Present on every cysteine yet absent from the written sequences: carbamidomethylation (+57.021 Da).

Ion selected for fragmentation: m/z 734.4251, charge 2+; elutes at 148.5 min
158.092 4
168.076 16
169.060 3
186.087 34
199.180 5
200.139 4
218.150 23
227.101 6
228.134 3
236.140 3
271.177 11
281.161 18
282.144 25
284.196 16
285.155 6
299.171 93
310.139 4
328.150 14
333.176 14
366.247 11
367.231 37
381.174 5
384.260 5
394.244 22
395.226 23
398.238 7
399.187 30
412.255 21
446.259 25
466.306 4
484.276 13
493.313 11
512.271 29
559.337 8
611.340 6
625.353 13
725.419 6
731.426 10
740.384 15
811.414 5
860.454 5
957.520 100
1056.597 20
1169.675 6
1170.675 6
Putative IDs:
1) QGLIVPETAIIDAK, probability 0.99
Mass error: +0.8 ppm; Intensity explained: 82%; Bond coverage: 8 of 13; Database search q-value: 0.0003; Neutral mass: 1466.836 Da; Residues whose order the peaks leave open: Q1-G2, P6-E7, T8-I10, A13-K14
Ion assignments: 158.092 = a2, 168.076 = b2-H2O, 169.060 = b2-NH3, 186.087 = b2, 200.139 = y2-H2O, 218.150 = y2, 227.101 = int(PE), 271.177 = a3, 281.161 = b3-H2O, 282.144 = b3-NH3, 284.196 = int(GLI), 299.171 = b3, 310.139 = int(PET-H2O), 328.150 = int(PET), 333.176 = y3, 384.260 = a4, 394.244 = b4-H2O, 395.226 = b4-NH3, 399.187 = int(PETA), 412.255 = b4, 446.259 = y4, 493.313 = b5-H2O, 512.271 = int(PETAI), 625.353 = int(PETAII), 725.419 = p-H2O(2+), 731.426 = y7, 957.520 = y9, 1056.597 = y10, 1169.675 = y11, 1170.675 = y11 M+1

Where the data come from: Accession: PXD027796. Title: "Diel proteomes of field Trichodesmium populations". Field populations of the nitrogen-fixing cyanobacterium Trichodesmium were sampled over a diel cycle in the subtropical Atlantic to follow day-night oscillations of the proteome. Colonies were collected in biological triplicate at several time points, and the study asks how photosynthesis and nitrogen fixation can occur together during the day. The sample: organism: Trichodesmium; material: colonies of mixed morphology; setting: open ocean surface, subtropical Atlantic; extract: SDS protein extract, tryptic digest. The protein sample was treated with trypsin for digestion. MS/MS acquired on Q Exactive HF.